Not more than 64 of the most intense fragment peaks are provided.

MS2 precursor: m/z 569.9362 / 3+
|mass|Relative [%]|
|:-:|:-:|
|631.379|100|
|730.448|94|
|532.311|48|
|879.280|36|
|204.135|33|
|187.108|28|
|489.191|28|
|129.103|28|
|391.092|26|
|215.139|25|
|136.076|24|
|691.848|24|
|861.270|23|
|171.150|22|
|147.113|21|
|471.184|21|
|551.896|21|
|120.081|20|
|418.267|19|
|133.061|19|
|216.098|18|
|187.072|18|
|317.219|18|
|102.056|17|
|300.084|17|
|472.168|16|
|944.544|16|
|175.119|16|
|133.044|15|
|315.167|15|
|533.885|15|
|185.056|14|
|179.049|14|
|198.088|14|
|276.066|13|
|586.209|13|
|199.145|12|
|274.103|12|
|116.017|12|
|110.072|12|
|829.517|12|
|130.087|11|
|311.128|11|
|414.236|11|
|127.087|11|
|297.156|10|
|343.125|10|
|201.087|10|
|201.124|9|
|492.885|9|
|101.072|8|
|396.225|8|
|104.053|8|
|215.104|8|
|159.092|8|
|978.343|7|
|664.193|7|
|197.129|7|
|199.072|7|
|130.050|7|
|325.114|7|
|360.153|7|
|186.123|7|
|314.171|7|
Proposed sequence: QSSGEN[Deamidated]C[Carbamidomethyl]DVVVNTLGK
ID confidence: 0.99
Mods: deamidation on N6 and carbamidomethylation on C7; Formula: C68H114N20O29S; Calculated monoisotopic mass: 1706.7781 Da; Mass error: +5.1 ppm; Explained intensity: 75%; Backbone bonds with an ion: 12 of 15; Organism: Homo sapiens; Measured neutral mass: 1706.787 Da; Order not fixed by the main ion series: Q1-S2, S3-G4, N6-C7
Assignments:
a_1	101.072
immonium E	102.056
y_1-H2O	129.103
y_1-NH3	130.087
immonium C(cam)	133.044
y_1	147.113
internal-VV-CO	171.150
y_2-H2O	186.123
internal-GE	187.072
y_2-NH3	187.108
internal-TL-H2O	197.129
b_2-H2O	198.088
b_2-NH3	199.072
internal-VV	199.145
y_4-NH3++	201.124
y_2	204.135
internal-DV	215.104
internal-TL	215.139
b_2	216.098
internal-SGE	274.103
internal-N[Deamidated]C[Carbamidomethyl]	276.066
internal-VNT-H2O	297.156
internal-DVV	314.171
internal-VNT	315.167
y_3	317.219
b_4-NH3	343.125
b_4	360.153
internal-N[Deamidated]C[Carbamidomethyl]D	391.092
internal-VVNT	414.236
y_4	418.267
b_5-H2O	471.184
b_5-NH3	472.168
b_5	489.191
y_5	532.311
b_6-H2O	586.209
y_6	631.379
y_7	730.448
y_8	829.517
b_8-H2O	861.270
b_8	879.280
y_9	944.544
b_9	978.343

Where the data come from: Sample from Homo sapiens. Conditions of this sample: material: colorectal tissue, microdissected cells (FFPE); clinical group: adenoma. Enzyme: trypsin. Fragment ions were generated by HCD.